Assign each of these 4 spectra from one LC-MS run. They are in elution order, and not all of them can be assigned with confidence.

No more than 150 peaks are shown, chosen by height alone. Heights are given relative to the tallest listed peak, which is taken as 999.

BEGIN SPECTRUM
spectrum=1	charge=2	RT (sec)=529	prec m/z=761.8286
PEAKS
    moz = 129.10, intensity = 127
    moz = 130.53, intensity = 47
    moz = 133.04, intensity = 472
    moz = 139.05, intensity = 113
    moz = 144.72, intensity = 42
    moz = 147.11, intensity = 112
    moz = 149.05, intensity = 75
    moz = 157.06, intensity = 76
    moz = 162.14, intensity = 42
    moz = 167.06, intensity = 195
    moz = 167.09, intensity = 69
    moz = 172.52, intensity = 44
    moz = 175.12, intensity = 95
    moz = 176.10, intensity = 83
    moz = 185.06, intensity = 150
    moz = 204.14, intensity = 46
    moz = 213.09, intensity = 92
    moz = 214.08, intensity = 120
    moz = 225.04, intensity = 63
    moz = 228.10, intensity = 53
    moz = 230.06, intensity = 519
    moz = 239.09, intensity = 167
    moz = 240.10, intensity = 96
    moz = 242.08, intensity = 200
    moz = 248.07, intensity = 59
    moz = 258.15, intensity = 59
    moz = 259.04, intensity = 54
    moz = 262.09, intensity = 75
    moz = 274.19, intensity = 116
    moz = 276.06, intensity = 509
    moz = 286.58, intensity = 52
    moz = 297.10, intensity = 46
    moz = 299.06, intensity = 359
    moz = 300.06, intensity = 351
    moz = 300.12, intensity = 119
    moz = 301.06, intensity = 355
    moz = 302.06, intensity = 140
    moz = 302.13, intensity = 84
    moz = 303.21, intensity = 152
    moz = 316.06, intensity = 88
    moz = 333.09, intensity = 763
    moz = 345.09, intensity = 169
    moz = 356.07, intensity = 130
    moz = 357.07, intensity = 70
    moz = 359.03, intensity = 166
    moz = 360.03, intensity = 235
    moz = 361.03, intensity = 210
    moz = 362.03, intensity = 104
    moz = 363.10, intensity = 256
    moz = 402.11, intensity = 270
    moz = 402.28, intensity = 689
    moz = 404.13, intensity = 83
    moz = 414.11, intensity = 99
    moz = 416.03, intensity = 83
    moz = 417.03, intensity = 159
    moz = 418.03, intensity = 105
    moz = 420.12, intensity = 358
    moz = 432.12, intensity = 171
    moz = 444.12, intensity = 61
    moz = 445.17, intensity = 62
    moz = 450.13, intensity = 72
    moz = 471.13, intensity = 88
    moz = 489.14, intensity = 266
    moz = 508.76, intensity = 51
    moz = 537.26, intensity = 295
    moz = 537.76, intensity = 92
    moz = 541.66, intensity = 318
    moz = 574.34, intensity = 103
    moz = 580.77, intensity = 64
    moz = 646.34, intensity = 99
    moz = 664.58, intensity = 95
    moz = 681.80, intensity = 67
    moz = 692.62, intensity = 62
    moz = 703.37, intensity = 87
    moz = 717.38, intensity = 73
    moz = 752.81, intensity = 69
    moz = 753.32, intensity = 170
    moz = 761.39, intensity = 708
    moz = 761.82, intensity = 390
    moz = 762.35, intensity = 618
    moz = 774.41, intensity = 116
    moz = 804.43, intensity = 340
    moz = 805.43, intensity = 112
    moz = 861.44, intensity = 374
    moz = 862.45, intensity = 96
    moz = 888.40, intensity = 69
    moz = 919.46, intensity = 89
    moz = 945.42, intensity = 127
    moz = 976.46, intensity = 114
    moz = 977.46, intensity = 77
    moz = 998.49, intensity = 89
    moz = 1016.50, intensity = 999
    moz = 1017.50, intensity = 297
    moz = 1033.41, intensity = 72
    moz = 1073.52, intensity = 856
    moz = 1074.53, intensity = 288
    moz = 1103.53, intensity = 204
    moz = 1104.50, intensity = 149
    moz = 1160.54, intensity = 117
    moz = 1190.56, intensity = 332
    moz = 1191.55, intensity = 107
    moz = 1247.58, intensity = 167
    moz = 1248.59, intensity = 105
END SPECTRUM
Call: C(+57.02)DSSPDSAED(+57.02)VRK 65% / C(+57.02)DSSPDSAE(+57.02)DVRK 5%
These differ only in where the modification sits.
Identified fragments under the best match:
147.11 → y1+
303.21 → y2+
402.28 → y3+
574.34 → y4+
703.37 → y5+
774.41 → y6+
861.44 → y7+
976.46 → y8+
1073.52 → y9+
537.26 → y9++
1160.54 → y10+
580.77 → y10++
1247.58 → y11+
681.80 → y12++
276.06 → b2+
363.10 → b3+
450.13 → b4+
129.10 → y1-H2O+
345.09 → b3-H2O+
432.12 → b4-H2O+
133.04 → a1+
248.07 → a2+
752.81 → precursor-H2O++
753.32 → precursor-NH3++
761.82 → precursor++
300.12 → internal-SPD
537.76 → y9++ isotope
862.45 → y7+ isotope
977.46 → y8+ isotope
1074.53 → y9+ isotope
1248.59 → y11+ isotope

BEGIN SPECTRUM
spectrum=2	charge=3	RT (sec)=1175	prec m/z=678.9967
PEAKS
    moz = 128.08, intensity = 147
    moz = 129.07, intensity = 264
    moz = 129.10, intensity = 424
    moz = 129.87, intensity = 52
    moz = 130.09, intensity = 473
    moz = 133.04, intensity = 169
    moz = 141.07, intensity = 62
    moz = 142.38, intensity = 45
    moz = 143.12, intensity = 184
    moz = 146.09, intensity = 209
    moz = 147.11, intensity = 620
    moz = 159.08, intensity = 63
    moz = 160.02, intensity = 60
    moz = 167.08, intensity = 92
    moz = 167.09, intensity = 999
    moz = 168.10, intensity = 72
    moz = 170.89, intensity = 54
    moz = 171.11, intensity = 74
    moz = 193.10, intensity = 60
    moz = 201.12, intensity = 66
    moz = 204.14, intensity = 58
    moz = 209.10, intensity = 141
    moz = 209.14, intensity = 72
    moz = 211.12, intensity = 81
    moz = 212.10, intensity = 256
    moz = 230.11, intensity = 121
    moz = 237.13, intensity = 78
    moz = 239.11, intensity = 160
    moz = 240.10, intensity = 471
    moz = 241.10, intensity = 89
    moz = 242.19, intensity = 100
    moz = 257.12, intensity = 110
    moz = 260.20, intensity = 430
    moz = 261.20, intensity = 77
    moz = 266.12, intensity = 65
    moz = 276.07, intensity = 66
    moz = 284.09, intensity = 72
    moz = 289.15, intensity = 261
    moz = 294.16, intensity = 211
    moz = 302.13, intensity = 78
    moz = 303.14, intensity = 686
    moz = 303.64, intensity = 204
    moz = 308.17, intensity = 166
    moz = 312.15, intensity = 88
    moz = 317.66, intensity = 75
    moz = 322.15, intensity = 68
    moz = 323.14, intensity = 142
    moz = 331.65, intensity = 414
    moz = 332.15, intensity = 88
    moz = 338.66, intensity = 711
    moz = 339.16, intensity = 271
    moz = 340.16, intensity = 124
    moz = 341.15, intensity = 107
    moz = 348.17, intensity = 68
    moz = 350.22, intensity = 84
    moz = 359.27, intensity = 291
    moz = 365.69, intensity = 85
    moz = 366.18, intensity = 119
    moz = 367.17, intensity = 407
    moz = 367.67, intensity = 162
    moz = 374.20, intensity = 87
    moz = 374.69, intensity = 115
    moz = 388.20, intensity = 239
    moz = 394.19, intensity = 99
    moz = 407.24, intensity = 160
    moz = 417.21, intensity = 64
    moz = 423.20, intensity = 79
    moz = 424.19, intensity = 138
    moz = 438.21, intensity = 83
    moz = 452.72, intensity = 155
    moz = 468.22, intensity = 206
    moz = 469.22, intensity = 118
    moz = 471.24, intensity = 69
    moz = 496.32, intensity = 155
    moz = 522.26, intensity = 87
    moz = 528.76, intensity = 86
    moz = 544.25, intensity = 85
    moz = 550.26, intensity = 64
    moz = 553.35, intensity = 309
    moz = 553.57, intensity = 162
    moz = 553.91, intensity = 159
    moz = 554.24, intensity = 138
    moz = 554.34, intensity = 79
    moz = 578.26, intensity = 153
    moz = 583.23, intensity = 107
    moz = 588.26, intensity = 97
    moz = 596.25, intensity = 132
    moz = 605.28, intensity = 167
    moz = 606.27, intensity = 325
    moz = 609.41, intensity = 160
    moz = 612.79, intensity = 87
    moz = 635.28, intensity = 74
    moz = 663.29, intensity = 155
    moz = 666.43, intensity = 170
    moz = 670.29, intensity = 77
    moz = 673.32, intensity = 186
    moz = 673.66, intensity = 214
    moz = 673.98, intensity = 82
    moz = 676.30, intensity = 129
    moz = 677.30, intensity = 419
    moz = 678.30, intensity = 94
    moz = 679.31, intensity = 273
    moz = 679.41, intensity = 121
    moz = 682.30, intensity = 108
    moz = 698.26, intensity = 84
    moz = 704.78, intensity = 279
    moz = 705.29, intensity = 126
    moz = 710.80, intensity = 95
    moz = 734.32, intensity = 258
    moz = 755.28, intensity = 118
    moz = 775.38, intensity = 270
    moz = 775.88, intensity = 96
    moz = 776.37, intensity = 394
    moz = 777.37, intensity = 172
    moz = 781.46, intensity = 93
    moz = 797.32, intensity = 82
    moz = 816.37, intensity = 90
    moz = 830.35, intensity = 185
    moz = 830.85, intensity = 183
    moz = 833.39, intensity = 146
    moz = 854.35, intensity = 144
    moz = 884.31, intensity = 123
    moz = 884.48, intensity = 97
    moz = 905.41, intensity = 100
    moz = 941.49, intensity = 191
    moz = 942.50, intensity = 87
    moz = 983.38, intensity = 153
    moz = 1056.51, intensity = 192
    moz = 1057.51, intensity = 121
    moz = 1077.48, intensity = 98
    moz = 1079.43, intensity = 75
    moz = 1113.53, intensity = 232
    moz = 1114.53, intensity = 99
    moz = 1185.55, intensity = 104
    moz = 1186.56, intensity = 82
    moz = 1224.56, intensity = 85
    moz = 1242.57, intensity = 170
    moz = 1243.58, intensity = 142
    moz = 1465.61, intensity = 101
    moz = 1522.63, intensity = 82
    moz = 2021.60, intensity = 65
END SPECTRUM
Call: QQTQHAVEGDC(+57.02)D(+57.02)IHVLK 50% / QQTQHAVEGDC(+57.02)DIH(+57.02)VLK 25%
These differ only in where the modification sits.
Identified fragments under the best match:
147.11 → y1+
260.20 → y2+
359.27 → y3+
496.32 → y4+
609.41 → y5+
781.46 → y6+
941.49 → y7+
471.24 → y7++
1056.51 → y8+
528.76 → y8++
1113.53 → y9+
1242.57 → y10+
775.38 → y13++
257.12 → b2+
312.15 → b5++
129.10 → y1-H2O+
130.09 → y1-NH3+
242.19 → y2-H2O+
1224.56 → y10-H2O+
612.79 → y10-H2O++
239.11 → b2-H2O+
240.10 → b2-NH3+
340.16 → b3-H2O+
341.15 → b3-NH3+
468.22 → b4-H2O+
605.28 → b5-H2O+
606.27 → b5-NH3+
303.14 → b5-H2O++
677.30 → b6-NH3+
338.66 → b6-H2O++
776.37 → b7-NH3+
388.20 → b7-H2O++
905.41 → b8-NH3+
452.72 → b8-H2O++
704.78 → b12-H2O++
1522.63 → b13-NH3+
830.35 → b14-NH3++
673.32 → precursor-NH3+++
143.12 → internal-AV-CO
171.11 → internal-AV
209.10 → internal-HA
209.14 → internal-HV-CO
212.10 → internal-QT-H2O
230.11 → internal-QT
237.13 → internal-HV
266.12 → internal-QH
276.07 → internal-DC(+57.02)
308.17 → internal-HAV
350.22 → internal-IHV
367.17 → internal-TQH
423.20 → internal-D(+57.02)IH
438.21 → internal-TQHA
583.23 → internal-C(+57.02)D(+57.02)IH
133.04 → immonium C(cam)
241.10 → b2-NH3+ isotope
261.20 → y2+ isotope
303.64 → b5-H2O++ isotope
339.16 → b6-H2O++ isotope
469.22 → b4-H2O+ isotope
673.66 → precursor-NH3+++ isotope
678.30 → b6-NH3+ isotope
705.29 → b12-H2O++ isotope
775.88 → y13++ isotope
777.37 → b7-NH3+ isotope
830.85 → b14-NH3++ isotope
1057.51 → y8+ isotope
1114.53 → y9+ isotope
1243.58 → y10+ isotope

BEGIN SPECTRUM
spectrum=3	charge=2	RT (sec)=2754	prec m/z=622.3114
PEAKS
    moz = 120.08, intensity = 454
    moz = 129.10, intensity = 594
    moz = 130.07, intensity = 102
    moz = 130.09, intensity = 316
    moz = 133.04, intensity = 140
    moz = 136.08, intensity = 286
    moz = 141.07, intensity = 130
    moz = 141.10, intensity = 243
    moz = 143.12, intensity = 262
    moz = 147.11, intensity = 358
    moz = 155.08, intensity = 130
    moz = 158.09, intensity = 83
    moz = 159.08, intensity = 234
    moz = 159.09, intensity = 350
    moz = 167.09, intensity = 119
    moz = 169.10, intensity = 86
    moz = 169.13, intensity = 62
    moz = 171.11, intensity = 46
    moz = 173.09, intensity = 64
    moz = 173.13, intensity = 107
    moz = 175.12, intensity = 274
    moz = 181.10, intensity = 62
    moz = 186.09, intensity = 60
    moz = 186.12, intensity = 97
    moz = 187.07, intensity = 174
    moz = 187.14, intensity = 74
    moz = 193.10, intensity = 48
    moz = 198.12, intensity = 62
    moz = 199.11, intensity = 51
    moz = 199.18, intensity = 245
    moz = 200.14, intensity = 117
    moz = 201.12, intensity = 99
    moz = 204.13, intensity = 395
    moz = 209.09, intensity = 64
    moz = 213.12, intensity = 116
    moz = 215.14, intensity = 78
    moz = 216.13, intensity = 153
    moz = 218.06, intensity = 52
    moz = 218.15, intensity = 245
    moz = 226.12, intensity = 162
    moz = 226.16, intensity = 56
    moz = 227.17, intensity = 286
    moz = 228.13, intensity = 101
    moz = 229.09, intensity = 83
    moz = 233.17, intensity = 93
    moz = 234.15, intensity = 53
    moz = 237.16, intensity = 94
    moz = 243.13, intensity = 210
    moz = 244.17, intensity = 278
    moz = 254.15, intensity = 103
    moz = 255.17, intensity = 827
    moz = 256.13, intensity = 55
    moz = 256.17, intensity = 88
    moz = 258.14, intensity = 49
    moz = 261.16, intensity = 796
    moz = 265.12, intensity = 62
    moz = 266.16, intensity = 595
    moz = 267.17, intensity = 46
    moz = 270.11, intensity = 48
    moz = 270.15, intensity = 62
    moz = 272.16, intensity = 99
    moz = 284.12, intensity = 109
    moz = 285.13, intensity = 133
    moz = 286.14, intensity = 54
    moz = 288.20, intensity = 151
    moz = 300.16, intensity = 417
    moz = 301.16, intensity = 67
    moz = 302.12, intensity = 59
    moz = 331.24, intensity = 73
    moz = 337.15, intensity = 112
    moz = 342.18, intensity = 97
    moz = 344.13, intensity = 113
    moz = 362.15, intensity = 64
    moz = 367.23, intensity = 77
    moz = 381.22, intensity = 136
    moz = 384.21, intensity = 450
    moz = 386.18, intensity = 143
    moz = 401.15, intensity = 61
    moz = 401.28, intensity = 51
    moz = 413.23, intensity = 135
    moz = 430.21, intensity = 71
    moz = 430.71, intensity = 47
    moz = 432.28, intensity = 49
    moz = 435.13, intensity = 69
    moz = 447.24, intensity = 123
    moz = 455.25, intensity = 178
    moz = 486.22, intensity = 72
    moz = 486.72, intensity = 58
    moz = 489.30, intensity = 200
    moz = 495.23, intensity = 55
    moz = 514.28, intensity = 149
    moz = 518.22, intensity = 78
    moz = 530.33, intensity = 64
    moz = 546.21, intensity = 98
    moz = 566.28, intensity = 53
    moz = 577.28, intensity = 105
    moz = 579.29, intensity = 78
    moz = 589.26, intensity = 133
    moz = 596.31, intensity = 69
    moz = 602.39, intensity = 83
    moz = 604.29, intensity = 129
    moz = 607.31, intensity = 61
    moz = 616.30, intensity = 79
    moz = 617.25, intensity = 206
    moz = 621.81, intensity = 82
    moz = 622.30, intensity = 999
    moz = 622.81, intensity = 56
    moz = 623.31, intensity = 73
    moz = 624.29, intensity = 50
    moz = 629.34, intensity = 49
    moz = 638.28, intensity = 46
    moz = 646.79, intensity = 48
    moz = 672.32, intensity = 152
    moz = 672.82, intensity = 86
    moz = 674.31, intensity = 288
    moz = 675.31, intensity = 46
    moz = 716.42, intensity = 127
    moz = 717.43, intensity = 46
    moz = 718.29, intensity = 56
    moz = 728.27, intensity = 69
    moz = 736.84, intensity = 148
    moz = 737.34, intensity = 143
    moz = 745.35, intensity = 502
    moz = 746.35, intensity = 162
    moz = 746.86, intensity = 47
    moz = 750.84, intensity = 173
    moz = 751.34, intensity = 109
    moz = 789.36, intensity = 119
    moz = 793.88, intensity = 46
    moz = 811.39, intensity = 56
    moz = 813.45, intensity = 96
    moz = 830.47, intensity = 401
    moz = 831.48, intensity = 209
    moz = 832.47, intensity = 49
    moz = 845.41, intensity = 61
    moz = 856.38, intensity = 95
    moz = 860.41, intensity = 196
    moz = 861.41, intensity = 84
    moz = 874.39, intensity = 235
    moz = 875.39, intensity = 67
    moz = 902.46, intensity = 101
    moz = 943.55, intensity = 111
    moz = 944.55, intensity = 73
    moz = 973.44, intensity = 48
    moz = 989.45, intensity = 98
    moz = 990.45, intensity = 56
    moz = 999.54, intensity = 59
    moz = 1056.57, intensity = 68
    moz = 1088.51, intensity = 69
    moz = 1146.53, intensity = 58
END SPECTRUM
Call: (+27.99)-LLEAC(+57.02)TFHKP 90%
Identified fragments:
244.17 → y2+
381.22 → y3+
629.34 → y5+
789.36 → y6+
860.41 → y7+
989.45 → y8+
495.23 → y8++
255.17 → b2+
384.21 → b3+
455.25 → b4+
226.16 → y2-H2O+
386.18 → y6-H2O++
486.22 → y8-H2O++
237.16 → b2-H2O+
227.17 → a2+
120.08 → immonium F
133.04 → immonium C(cam)
256.17 → b2+ isotope
486.72 → y8-H2O++ isotope
861.41 → y7+ isotope
990.45 → y8+ isotope

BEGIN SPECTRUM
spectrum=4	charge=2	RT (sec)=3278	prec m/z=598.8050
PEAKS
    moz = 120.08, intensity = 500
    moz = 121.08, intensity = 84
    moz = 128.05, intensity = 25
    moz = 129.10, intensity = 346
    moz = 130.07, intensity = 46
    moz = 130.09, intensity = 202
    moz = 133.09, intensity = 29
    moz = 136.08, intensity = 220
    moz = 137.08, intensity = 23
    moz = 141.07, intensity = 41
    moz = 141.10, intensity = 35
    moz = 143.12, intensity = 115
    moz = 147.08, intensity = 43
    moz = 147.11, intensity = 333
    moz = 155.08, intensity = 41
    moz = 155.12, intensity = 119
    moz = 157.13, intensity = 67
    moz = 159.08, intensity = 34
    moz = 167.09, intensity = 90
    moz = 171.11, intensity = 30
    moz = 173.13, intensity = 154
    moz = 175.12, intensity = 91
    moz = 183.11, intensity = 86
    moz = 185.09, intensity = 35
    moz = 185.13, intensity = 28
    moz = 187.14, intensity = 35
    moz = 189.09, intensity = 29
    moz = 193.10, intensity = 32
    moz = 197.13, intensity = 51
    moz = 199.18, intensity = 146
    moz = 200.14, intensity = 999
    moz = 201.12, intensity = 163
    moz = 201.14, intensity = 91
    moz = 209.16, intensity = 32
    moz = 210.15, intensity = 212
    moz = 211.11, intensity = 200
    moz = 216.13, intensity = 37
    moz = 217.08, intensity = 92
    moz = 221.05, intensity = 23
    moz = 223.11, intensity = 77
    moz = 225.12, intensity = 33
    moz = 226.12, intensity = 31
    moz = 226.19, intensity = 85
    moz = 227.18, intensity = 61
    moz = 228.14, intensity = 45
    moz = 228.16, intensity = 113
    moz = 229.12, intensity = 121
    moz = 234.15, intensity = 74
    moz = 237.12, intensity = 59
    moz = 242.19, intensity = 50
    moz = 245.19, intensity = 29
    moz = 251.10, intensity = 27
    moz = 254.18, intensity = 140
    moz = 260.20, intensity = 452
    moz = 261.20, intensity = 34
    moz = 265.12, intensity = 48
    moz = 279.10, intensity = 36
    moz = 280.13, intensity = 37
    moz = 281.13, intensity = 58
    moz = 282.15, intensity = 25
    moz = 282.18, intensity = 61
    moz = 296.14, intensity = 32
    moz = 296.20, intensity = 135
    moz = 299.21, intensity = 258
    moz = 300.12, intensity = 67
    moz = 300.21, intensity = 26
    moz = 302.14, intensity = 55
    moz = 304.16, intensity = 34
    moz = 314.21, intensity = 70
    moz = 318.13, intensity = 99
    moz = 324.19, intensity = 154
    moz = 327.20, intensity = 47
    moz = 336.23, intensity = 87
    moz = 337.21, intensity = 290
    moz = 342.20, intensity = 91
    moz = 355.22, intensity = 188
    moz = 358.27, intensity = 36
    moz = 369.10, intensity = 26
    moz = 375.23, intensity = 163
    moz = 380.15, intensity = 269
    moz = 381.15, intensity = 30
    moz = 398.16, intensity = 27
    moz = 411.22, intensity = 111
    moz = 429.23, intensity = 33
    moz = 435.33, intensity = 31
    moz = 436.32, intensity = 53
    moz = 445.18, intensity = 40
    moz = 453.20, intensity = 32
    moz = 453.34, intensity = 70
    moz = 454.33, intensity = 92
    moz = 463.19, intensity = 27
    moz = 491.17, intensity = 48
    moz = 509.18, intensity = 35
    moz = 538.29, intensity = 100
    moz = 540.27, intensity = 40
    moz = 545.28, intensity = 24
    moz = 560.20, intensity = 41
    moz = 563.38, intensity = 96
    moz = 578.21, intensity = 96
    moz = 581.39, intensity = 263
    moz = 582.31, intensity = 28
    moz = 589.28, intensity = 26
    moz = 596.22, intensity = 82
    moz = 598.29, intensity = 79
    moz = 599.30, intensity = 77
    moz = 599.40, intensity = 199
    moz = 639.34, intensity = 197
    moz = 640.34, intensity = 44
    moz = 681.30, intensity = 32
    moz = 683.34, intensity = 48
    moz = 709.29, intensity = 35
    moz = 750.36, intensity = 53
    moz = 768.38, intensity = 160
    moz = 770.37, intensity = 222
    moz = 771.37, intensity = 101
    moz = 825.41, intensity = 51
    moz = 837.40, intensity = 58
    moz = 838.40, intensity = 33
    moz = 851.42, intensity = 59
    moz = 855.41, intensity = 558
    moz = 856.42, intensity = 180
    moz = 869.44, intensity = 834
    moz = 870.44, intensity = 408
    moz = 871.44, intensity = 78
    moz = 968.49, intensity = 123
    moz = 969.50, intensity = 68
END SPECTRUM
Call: (+27.99)-LSISETYDLK 90%
Identified fragments:
147.11 → y1+
260.20 → y2+
375.23 → y3+
538.29 → y4+
639.34 → y5+
768.38 → y6+
855.41 → y7+
968.49 → y8+
229.12 → b2+
342.20 → b3+
429.23 → b4+
129.10 → y1-H2O+
130.09 → y1-NH3+
242.19 → y2-H2O+
750.36 → y6-H2O+
837.40 → y7-H2O+
211.11 → b2-H2O+
324.19 → b3-H2O+
411.22 → b4-H2O+
540.27 → b5-H2O+
201.12 → a2+
314.21 → a3+
300.12 → internal-SET-H2O
318.13 → internal-SET
380.15 → internal-TYD
509.18 → internal-ETYD
136.08 → immonium Y
137.08 → immonium Y isotope
261.20 → y2+ isotope
381.15 → internal-TYD isotope
640.34 → y5+ isotope
838.40 → y7-H2O+ isotope
856.42 → y7+ isotope
969.50 → y8+ isotope

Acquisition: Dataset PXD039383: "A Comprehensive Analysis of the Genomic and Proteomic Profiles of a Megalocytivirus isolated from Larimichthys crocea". The sample comes from Megalocytivirus sp. Recorded for this sample: strain: FD201807; material: supernatant of virus-infected cells; genome: OQ475017. Proteolysis was carried out with trypsin. Acquisition details: instrument Q Exactive HF, fragmentation HCD.